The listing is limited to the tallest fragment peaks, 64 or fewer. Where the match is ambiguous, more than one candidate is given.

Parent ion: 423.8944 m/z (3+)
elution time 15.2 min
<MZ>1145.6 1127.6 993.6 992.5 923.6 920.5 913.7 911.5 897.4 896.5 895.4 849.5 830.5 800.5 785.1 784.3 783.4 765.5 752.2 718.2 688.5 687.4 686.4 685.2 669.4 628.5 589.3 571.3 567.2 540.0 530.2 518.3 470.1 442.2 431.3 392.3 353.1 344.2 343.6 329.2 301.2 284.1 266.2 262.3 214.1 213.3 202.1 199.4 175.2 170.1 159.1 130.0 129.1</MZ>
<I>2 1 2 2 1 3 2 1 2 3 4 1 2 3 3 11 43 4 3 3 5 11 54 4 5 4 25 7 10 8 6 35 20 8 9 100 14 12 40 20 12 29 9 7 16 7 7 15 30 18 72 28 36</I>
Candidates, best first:
  WNSVPPASAGKR - 0.99
Modified residues: none
Theoretical neutral mass: 1268.6626 Da
Error: -0.9 ppm
Intensity explained: 66%
Cleavages seen: 7 of 11
Assigned peaks: y_1 = 175.2, y_4 = 431.3, y_5 = 518.3, y_6 = 589.3, y_7 = 686.4, y_7^2 = 343.6, y_8 = 783.4, y_8^2 = 392.3, b_2 = 301.2, y_6-H2O = 571.3, y_7-NH3 = 669.4, y_8-H2O = 765.5, b_2-NH3 = 284.1, b_4-NH3 = 470.1, b_5-NH3 = 567.2, Imm-W = 159.1, y_7 M+1 = 687.4, y_8 M+1 = 784.3

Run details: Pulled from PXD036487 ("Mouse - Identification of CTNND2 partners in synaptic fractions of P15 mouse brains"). Organism of origin: Mus musculus. Recorded for this sample: strain: Swiss; material: brain synaptic membrane fraction; time: postnatal day 15. Proteolytic enzyme: trypsin. Fragmentation was carried out by HCD, with Orbitrap Fusion as the instrument. Low-resolution MS/MS; allow 0.5 m/z on fragment masses.